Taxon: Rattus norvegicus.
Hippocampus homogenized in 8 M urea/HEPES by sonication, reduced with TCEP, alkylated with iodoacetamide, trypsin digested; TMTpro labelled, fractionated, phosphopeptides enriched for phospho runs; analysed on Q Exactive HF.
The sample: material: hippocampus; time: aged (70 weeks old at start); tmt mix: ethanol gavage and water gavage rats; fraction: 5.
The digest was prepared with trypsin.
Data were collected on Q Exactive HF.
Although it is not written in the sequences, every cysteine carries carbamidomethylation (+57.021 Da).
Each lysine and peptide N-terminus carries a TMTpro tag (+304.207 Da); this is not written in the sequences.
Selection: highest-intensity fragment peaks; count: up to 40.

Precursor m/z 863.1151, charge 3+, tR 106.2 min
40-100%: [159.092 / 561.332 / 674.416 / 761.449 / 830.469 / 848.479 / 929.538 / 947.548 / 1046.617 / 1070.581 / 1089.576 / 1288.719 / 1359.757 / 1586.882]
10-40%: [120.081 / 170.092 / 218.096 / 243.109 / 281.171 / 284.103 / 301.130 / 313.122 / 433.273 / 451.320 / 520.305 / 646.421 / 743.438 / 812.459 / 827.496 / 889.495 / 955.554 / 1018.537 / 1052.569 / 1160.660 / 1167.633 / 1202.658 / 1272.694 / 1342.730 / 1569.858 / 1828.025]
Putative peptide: QQISSVVNQANLQLFWNMY (0.99)
Chemical formula: C111[13C]7H180N28[15N]2O33S | Theoretical neutral mass: 2586.3225 Da | Bonds covered: 13 of 18 | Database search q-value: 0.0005 | Source protein: Protein NDRG4 (Ndrg4, Q9Z2L9) | Location: 187-205 | Organism: Rattus norvegicus | Measured neutral mass: 2586.323 Da | Stretches of unproven order: N11-L12, Q13-L14, F15-N17, M18-Y19
Peak annotations:
1046.617  b7+
947.548  b6+
674.416  b3+
830.469  b5-H2O+
929.538  b6-H2O+
561.332  b2+
848.479  b5+
1586.882  b12+
1288.719  b9+
159.092  Imm-W
761.449  b4+
1359.757  b10+
120.081  Imm-F
1160.660  b8+
433.273  b1+
1342.730  b10-NH3+
743.438  b4-H2O+
301.130  internal-WN
313.122  y2+
1828.025  b14+
646.421  a3+
1569.858  b12-NH3+
243.109  internal-NQ